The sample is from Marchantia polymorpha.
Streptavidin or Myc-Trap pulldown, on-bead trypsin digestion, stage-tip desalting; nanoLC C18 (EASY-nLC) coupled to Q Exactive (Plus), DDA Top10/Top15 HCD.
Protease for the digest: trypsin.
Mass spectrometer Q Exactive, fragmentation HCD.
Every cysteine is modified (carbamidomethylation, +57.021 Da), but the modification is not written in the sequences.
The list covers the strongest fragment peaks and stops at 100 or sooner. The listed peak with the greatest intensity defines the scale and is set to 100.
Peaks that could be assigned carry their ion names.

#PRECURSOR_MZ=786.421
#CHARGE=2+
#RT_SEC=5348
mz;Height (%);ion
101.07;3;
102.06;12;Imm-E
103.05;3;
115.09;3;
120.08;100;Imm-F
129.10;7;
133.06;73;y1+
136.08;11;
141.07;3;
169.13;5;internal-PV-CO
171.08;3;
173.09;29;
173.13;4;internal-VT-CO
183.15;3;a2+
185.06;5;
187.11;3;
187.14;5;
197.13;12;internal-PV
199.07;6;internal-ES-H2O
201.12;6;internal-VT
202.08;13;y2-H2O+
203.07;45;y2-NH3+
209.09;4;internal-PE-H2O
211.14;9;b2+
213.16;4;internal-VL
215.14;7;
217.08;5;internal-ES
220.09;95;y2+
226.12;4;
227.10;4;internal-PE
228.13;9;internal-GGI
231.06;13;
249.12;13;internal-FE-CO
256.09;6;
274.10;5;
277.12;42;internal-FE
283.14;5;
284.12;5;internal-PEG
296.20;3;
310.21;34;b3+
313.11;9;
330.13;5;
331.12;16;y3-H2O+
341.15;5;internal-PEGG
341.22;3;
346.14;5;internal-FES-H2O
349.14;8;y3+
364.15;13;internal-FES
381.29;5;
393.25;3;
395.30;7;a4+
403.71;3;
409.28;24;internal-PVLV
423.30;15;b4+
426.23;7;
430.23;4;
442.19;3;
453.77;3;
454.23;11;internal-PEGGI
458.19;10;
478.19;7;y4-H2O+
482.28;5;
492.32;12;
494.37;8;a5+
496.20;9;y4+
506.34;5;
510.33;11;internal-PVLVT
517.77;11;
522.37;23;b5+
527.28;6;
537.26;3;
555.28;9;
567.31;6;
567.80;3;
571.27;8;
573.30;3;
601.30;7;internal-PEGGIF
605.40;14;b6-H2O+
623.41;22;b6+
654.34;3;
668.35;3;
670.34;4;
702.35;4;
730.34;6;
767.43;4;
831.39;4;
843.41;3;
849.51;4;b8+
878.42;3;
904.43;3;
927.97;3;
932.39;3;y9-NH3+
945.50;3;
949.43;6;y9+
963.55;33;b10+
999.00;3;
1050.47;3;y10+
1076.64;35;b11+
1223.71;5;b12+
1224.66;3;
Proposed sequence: IPVLVTPEGGIFESN (confidence 99%)
Calculated monoisotopic mass: 1570.8243 Da | Matched intensity: 73% | Backbone bonds with an ion: 11 of 14 | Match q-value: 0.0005 | Precursor neutral mass: 1570.827 Da | Termini: one end was not made by the enzyme